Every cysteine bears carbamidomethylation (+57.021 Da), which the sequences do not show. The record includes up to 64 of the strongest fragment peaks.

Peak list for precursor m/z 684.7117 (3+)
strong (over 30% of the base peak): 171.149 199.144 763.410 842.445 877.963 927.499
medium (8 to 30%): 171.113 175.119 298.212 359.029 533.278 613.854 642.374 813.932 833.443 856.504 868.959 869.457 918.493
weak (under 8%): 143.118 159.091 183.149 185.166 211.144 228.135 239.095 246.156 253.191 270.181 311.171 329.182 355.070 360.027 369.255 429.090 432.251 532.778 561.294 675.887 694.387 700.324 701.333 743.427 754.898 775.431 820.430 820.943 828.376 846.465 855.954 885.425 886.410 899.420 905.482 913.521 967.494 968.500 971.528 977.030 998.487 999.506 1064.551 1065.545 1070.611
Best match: VVVAGTPSDRVDLTPLWAR (firm)
Modifications: none
Theoretical neutral mass: 2051.1164 Da
Mass error: -1.5 ppm
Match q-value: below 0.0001
Neutral mass: 2051.113 Da
Annotated peaks:
927.50,y17^2
877.96,y16^2
171.15,a2
842.45,y15^2
199.14,b2
763.41,y13^2
613.85,y10^2
856.50,y7
175.12,y1
298.21,b3
918.49,y17-18^2
642.37,y5
869.46,y16-17^2
833.44,y15-18^2
868.96,y16-18^2
813.93,y14^2
171.11,int VA
143.12,int VA-28
159.09,immonium W
754.90,y13-17^2
977.03,y18^2
228.14,int VAG
743.43,y6
246.16,y2
971.53,y8
183.15,int PL-28
270.18,int VVA
211.14,int PL
329.18,int VAGT

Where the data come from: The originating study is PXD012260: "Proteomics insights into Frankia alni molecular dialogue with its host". The sample comes from Frankia alni ACN14a. Experimental condition: strain: ACN14a. Protease for the digest: trypsin. Mass spectrometer used: Q Exactive.